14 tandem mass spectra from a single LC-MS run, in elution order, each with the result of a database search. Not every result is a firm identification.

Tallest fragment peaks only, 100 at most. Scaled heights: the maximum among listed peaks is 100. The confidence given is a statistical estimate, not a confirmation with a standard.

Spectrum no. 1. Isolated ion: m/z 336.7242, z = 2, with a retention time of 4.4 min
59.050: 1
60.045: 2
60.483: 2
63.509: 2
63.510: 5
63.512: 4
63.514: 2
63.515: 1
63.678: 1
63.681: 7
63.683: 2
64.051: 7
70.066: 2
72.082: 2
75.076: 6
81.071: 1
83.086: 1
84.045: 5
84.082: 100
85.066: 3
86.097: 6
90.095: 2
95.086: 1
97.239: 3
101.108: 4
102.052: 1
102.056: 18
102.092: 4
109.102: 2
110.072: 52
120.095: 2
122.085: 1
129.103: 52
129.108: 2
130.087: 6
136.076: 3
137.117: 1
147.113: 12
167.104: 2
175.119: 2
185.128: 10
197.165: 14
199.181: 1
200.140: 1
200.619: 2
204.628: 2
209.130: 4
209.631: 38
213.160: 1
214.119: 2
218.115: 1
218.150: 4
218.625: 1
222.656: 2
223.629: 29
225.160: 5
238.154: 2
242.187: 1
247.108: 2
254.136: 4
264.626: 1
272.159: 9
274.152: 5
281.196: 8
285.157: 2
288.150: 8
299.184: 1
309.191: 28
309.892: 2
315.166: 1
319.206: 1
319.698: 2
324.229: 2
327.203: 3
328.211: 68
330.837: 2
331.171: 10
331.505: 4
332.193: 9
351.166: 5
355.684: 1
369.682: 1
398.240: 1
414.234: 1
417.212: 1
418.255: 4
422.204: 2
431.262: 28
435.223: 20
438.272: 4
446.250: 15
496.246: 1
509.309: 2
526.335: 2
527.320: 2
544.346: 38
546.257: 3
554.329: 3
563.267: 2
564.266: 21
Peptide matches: unassigned

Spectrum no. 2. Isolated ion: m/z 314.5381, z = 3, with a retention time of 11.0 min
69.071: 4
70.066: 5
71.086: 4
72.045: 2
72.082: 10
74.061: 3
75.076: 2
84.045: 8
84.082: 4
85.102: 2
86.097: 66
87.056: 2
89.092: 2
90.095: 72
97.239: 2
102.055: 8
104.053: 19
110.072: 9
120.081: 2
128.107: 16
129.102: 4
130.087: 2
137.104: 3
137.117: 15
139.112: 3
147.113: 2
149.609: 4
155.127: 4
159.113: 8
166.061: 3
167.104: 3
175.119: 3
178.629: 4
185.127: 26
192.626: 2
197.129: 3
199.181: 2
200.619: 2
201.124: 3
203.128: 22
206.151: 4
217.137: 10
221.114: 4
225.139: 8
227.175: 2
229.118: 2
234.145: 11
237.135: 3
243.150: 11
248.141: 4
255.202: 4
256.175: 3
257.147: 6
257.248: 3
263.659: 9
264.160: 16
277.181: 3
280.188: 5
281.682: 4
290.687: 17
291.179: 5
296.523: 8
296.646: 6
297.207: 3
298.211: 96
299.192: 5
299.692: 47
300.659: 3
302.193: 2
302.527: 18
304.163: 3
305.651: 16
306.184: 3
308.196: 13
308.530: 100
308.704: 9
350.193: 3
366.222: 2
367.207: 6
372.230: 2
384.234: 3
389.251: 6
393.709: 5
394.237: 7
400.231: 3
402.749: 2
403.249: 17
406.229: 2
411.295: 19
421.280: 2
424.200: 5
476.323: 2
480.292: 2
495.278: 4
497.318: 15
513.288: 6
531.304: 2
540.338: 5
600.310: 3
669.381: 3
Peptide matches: none found

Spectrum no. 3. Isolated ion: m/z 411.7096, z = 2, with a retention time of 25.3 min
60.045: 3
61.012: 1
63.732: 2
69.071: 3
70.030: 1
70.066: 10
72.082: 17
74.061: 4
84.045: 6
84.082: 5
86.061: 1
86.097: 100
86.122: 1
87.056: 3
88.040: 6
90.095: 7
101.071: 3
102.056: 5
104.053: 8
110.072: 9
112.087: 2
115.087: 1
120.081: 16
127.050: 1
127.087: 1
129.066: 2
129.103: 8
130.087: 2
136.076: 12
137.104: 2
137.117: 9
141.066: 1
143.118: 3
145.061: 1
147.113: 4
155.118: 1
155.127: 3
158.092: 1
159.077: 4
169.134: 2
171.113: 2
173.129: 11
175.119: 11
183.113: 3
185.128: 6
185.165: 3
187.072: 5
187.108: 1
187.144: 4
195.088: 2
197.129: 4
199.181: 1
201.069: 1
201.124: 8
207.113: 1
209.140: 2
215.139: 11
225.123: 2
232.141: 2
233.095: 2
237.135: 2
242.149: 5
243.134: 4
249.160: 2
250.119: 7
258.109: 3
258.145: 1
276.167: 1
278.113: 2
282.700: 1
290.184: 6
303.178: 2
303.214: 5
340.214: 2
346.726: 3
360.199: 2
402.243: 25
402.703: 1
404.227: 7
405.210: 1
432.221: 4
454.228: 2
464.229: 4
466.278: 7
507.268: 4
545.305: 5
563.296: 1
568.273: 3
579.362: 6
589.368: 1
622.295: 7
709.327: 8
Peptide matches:
1. ISDFQGR, probability 90%
Modifications: none
Peak labels: y1 +R at 175.119, y2 +G at 232.141, y3 +Q at 360.199, y4 +F at 507.268, y5 +D at 622.295, y6 +S at 709.327, b2 +IS at 201.124, y1-NH3 at 158.092, b2-H2O at 183.113, a2 at 173.129, precursor-H2O 2+ at 402.703, immonium S at 60.045, immonium Q-NH3 at 84.045, immonium L/I at 86.097, immonium D at 88.040, immonium Q at 101.071, immonium R-NH3 at 112.087, immonium F at 120.081

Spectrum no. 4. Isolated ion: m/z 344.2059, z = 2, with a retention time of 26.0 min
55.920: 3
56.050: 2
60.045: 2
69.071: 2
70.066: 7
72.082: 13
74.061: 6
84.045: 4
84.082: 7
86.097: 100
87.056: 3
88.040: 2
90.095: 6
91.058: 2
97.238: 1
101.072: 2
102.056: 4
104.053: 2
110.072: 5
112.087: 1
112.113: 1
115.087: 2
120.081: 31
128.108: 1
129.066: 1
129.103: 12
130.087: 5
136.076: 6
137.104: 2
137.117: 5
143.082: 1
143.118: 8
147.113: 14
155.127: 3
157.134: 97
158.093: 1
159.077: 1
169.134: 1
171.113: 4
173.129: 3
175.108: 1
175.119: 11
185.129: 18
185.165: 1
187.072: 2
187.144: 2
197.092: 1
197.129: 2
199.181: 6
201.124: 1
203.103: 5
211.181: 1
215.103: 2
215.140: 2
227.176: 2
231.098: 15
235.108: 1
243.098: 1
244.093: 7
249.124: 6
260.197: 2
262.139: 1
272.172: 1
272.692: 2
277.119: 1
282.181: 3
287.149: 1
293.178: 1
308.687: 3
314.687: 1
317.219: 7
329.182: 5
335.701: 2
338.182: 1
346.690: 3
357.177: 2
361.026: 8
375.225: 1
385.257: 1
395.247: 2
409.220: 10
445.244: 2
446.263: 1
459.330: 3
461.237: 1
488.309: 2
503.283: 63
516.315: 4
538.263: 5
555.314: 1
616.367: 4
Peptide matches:
1. AIGEGLK, probability 95%
Modifications: none
Peak labels: y1 +K at 147.113, y2 +L at 260.197, y3 +G at 317.219, y4 +E at 446.263, y5 +G at 503.283, y6 +I at 616.367, y6 2+ at 308.687, b2 +AI at 185.129, y1-H2O at 129.103, y1-NH3 at 130.087, a2 at 157.134, int. IG-CO at 143.118, int. GE-CO at 159.077, int. IG at 171.113, int. GE at 187.072, int. GEG at 244.093, int. IGEG at 357.177, immonium E-H2O at 84.045, immonium K-NH3 at 84.082, immonium L/I at 86.097, immonium E at 102.056

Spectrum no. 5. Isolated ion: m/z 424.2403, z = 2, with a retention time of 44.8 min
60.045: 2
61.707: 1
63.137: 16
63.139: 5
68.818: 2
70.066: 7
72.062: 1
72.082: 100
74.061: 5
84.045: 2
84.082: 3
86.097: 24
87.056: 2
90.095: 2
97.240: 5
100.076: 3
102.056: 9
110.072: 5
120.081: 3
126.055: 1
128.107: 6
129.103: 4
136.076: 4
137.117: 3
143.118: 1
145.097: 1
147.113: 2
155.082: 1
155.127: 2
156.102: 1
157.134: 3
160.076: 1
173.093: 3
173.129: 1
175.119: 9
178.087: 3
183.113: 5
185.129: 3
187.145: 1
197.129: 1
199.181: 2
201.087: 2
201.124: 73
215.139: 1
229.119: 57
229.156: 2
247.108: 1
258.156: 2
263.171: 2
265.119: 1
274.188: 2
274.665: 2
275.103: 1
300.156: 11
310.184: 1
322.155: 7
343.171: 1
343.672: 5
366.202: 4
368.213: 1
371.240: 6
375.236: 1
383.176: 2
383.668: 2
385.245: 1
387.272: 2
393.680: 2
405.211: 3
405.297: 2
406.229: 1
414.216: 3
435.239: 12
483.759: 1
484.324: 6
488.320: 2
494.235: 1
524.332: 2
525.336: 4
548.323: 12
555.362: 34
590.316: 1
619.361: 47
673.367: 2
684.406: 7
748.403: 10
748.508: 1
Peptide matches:
1. VEALLM(ox)R, probability 90%
Modifications: oxidation on M6 | Protein match: RE66761p (Tom70, Q8MT29)
Peak labels: y1 +R at 175.119, y2 +M(ox) at 322.155, y3 +L at 435.239, y4 +L at 548.323, y4 2+ at 274.665, y5 +A at 619.361, y5 2+ at 310.184, y6 +E at 748.403, b2 +VE at 229.119, b3 +A at 300.156, y2-CH4SO at 258.156, y3-CH4SO at 371.240, y4-CH4SO at 484.324, y5-CH4SO at 555.362, y6-CH4SO at 684.406, a2 at 201.124, int. AL-CO at 157.134, int. EA-CO at 173.093, int. AL at 185.129, int. EA at 201.087, immonium V at 72.082, immonium E-H2O at 84.045, immonium L/I at 86.097, immonium E at 102.056

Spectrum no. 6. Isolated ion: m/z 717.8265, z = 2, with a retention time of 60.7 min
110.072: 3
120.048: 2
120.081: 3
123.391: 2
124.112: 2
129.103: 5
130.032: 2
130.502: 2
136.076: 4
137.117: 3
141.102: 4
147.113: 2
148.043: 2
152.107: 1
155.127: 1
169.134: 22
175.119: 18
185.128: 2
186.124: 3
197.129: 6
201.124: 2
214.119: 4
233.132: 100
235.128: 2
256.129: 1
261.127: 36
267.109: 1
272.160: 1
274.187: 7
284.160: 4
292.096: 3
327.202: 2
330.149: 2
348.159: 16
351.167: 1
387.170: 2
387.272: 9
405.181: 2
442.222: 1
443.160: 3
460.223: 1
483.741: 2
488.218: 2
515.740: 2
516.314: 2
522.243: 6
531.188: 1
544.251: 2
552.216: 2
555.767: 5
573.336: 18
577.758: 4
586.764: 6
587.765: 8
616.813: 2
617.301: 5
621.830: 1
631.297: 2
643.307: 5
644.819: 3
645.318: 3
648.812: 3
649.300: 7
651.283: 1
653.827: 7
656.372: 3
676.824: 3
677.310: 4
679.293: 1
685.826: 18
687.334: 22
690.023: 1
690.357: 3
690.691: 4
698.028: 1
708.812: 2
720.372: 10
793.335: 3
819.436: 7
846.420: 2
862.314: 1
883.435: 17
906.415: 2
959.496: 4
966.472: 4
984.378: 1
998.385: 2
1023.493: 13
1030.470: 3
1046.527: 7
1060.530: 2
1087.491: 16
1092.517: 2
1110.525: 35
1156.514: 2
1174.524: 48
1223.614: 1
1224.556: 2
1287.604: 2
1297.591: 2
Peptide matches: not identified

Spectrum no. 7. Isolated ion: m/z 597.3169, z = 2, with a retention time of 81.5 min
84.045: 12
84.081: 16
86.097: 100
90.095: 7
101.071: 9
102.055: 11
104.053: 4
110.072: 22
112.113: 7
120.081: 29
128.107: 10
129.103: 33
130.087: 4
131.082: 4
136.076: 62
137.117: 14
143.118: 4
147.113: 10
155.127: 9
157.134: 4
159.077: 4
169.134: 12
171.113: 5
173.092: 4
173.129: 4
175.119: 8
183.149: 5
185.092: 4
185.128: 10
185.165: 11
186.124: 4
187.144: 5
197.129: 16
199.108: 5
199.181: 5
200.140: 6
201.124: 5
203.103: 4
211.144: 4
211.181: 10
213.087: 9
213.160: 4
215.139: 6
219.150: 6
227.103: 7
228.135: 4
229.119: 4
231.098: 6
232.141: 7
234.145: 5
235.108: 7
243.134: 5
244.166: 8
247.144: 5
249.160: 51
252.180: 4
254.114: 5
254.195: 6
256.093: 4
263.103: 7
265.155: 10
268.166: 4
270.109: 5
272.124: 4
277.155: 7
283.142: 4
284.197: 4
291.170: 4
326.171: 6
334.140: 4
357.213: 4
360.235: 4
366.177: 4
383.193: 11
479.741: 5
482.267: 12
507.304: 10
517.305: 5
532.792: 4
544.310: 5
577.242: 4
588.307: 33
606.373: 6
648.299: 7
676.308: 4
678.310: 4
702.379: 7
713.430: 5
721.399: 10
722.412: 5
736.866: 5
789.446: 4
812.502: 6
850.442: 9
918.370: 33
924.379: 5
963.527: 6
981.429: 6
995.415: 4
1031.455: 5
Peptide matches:
1. ETLEDVFKGR, probability 90%
Modifications: none | Protein match: Vacuolar protein sorting-associated protein 45 (Vps45, Q9VHB5)
Peak labels: y1 +R at 175.119, y2 +G at 232.141, y3 +K at 360.235, y4 +F at 507.304, y5 +V at 606.373, y6 +D at 721.399, y7 +E at 850.442, y8 +L at 963.527, y8 2+ at 482.267, y9 2+ +T at 532.792, b2 +ET at 231.098, b2-H2O at 213.087, b3-H2O at 326.171, a1 at 102.055, a2 at 203.103, precursor-H2O 2+ at 588.307, immonium E-H2O at 84.045, immonium K-NH3 at 84.081, immonium L/I at 86.097, immonium F at 120.081

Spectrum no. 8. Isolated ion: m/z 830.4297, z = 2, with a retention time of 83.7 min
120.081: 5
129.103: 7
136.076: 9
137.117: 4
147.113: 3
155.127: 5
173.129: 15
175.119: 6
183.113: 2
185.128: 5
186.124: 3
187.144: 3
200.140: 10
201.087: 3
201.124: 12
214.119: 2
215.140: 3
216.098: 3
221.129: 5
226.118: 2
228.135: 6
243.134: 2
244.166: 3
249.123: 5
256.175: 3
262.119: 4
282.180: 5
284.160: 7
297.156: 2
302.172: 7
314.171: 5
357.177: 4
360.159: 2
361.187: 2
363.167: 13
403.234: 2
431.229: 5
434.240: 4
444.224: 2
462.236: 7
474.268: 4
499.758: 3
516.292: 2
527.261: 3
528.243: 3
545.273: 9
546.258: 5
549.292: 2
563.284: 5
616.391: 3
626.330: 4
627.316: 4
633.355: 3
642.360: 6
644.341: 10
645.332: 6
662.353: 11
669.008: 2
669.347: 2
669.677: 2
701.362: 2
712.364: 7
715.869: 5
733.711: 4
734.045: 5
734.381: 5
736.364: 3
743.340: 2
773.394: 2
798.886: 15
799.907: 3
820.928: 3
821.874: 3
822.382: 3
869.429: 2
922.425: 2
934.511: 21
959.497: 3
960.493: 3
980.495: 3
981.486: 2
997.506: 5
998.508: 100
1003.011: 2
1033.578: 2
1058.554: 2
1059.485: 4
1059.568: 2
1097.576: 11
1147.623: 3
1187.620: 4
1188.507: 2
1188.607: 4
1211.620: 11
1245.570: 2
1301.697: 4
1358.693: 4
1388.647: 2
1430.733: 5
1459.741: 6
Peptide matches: no confident match

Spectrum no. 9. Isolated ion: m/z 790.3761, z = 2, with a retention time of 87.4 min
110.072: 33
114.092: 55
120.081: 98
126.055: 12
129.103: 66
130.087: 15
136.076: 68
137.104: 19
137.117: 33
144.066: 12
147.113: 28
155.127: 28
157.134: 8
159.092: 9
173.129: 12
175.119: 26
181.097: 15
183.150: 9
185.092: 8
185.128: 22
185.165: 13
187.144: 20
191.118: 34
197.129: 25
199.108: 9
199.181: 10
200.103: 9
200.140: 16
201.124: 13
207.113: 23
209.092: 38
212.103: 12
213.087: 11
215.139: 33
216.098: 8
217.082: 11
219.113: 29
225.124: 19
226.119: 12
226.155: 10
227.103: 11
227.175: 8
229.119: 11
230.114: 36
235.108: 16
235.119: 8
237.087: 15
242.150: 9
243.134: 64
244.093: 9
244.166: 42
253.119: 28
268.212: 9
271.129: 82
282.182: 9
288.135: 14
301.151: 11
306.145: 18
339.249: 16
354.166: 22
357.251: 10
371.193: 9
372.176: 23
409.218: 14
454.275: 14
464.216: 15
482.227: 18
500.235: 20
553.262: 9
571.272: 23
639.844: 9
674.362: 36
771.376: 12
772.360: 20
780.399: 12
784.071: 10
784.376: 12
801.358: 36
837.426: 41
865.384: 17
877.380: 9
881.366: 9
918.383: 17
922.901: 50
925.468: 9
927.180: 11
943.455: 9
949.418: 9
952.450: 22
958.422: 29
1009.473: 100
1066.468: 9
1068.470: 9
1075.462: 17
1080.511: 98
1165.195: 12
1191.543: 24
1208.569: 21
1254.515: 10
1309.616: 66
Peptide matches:
1. SFHQAGTYTDIDPK, probability 75%
Peak labels: y1 +K at 147.113, y2 +P at 244.166, y8 at 952.450, y9 +G at 1009.473, y10 +A at 1080.511, y11 +Q at 1208.569, b2 +SF at 235.108, b4 +HQ at 500.235, b5 +A at 571.272, y1-H2O at 129.103, y1-NH3 at 130.087, y2-H2O at 226.155, y11-NH3 at 1191.543, b5-H2O at 553.262, a2 at 207.113, int. AGT-H2O at 212.103, int. AGT at 230.114, immonium H at 110.072, immonium F at 120.081, immonium Y at 136.076

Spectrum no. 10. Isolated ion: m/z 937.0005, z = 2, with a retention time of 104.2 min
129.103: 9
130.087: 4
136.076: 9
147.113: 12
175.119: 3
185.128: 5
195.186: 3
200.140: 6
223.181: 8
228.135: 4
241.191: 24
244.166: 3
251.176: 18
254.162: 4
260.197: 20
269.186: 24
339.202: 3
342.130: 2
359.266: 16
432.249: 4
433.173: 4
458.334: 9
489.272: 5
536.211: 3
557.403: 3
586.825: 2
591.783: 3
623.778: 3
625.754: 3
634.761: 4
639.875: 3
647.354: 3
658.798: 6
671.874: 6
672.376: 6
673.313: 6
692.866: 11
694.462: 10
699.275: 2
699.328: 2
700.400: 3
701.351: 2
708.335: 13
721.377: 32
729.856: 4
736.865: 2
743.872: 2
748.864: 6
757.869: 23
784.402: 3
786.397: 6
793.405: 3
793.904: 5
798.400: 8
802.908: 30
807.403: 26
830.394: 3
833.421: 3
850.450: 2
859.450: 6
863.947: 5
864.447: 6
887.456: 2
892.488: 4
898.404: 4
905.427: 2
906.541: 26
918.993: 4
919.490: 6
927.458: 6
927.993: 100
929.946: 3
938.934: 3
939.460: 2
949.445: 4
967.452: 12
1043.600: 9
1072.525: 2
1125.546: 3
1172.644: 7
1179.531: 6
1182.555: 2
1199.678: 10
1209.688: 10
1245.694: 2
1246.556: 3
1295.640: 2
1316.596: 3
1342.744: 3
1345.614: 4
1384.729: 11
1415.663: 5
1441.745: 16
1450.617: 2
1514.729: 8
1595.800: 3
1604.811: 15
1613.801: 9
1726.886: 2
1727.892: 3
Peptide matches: not identified

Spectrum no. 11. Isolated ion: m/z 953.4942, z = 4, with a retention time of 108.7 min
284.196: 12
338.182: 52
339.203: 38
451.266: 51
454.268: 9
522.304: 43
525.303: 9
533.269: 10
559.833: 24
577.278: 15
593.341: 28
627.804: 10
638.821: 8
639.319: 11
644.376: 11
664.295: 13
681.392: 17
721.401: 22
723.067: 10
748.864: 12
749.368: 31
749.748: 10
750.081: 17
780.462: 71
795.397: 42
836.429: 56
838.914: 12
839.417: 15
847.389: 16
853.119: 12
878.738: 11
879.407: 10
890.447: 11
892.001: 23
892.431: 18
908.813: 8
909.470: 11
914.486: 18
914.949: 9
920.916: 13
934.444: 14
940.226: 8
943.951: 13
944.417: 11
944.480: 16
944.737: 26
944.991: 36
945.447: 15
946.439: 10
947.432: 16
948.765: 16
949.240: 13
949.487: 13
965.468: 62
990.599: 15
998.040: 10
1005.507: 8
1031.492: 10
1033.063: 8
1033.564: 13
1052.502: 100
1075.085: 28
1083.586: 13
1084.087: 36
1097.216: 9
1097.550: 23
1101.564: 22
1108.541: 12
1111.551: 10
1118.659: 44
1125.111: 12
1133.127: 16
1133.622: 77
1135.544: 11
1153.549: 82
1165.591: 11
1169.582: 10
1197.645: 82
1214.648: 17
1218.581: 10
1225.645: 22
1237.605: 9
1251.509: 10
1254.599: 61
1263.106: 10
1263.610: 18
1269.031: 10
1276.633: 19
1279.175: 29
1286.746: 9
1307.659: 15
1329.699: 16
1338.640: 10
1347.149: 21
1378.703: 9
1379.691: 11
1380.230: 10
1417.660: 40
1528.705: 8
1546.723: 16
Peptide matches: not identified

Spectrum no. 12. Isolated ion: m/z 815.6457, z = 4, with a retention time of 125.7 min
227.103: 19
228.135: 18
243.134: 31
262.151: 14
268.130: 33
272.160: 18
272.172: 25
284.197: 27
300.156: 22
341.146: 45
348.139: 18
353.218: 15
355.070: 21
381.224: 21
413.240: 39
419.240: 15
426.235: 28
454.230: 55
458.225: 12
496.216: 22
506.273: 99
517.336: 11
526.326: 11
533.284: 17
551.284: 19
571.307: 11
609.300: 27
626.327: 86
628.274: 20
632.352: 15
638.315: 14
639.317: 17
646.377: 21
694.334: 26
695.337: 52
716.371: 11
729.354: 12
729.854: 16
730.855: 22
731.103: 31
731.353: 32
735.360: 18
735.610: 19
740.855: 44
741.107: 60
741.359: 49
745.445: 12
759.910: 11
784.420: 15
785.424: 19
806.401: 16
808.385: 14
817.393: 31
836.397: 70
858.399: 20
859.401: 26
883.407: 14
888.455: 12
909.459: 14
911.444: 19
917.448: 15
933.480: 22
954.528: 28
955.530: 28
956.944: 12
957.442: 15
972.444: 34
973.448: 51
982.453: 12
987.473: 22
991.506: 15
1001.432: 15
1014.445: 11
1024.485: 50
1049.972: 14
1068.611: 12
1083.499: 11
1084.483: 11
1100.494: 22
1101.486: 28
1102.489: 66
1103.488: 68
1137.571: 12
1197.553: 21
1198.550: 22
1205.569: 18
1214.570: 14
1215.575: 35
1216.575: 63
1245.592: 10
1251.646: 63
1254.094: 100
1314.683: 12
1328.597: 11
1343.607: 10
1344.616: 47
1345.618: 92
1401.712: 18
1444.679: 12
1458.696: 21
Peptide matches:
1. DAIPENLPPLTADFAEDKDVC(nem)KNYQEAK, probability 90%
Modifications: N-ethylmaleimide on C21 | Protein match: Albumin (ALB, P02769)
Peak labels: y5 at 638.315, y14 2+ at 883.407, y15 2+ +F at 956.944, y17 2+ +AD at 1049.972, y18 2+ +T at 1100.494, y20 2+ +PL at 1205.569, y21 2+ +P at 1254.094, y21 3+ at 836.397, y25 3+ at 987.473, y25 4+ at 740.855, b3 +DAI at 300.156, y4-NH3 at 458.225, b22-H2O 2+ at 1245.592, a3 at 272.160, y25 4+ 13C at 741.107, y25 4+ 13C2 at 741.359, y15 2+ 13C at 957.442

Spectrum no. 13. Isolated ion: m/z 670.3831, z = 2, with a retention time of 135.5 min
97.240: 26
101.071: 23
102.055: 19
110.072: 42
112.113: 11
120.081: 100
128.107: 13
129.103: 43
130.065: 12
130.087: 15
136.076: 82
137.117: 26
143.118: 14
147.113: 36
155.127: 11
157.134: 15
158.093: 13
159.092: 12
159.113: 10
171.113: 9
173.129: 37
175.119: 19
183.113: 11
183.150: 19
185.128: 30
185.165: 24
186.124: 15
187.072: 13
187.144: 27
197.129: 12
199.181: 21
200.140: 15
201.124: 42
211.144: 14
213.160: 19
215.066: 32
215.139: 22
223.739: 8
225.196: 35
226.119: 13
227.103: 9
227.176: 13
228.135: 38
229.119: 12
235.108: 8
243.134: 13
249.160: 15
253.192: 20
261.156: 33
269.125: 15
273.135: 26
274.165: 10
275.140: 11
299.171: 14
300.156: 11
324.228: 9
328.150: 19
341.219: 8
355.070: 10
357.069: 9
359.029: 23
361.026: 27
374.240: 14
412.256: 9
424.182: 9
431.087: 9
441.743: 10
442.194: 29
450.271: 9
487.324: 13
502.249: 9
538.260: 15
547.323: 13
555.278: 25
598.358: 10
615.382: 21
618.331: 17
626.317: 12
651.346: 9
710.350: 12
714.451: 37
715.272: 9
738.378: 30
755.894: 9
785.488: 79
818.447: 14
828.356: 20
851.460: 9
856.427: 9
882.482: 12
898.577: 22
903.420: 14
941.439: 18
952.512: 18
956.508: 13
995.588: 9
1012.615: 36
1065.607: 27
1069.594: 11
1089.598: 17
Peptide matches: none found

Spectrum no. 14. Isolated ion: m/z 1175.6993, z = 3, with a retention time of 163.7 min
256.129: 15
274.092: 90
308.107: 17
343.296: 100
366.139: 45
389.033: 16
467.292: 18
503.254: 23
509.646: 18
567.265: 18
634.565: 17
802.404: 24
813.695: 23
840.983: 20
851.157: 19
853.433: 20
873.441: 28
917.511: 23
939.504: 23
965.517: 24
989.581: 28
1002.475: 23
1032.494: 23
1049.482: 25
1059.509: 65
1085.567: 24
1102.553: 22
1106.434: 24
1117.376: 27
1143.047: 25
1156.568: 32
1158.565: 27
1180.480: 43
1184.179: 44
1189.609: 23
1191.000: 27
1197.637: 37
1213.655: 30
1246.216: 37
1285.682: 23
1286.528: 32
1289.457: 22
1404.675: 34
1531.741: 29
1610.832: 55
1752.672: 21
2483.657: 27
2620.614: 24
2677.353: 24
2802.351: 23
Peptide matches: no reliable match

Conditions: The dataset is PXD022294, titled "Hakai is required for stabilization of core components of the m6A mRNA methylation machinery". The sample derives from Drosophila melanogaster. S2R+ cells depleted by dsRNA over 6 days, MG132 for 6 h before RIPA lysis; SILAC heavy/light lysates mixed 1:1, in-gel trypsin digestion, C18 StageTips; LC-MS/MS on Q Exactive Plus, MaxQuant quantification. The sample: strain: S2R+; material: cells; silac mix: Hakai knockdown (heavy) vs lacZ control knockdown (light), forward. Enzyme: trypsin. Instrument: Q Exactive Plus; fragmentation: HCD.